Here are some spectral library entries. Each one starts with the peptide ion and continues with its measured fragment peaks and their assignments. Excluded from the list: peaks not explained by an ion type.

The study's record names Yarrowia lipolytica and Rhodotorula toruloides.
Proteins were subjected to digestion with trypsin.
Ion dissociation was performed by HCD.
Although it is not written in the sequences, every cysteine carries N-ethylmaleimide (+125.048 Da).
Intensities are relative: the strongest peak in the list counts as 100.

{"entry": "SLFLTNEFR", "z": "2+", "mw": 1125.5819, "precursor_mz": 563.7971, "msms": [[120.0797,40,"immonium F"],[173.1272,79,"a_2"],[175.1176,7,"y_1"],[197.1277,3,"LT-H2O internal"],[201.1221,40,"b_2"],[215.1386,3,"LT internal"],[233.1635,22,"LF-CO internal"],[261.1581,13,"LF internal"],[322.1858,11,"y_2"],[330.1767,2,"b_3-H2O"],[348.1903,26,"b_3"],[362.2041,6,"FLT internal"],[381.2012,3,"y_6-H2O^2"],[451.2267,4,"y_3"],[454.7336,13,"y_7-H2O^2"],[461.2783,3,"b_4"],[463.7401,6,"y_7^2"],[666.3192,91,"y_5"],[761.3875,4,"y_6-H2O"],[779.4030,67,"y_6"],[908.4562,4,"y_7-H2O"],[909.4429,4,"y_7-NH3"],[926.4703,100,"y_7"]]}
Confidence in the match: almost certain, 99%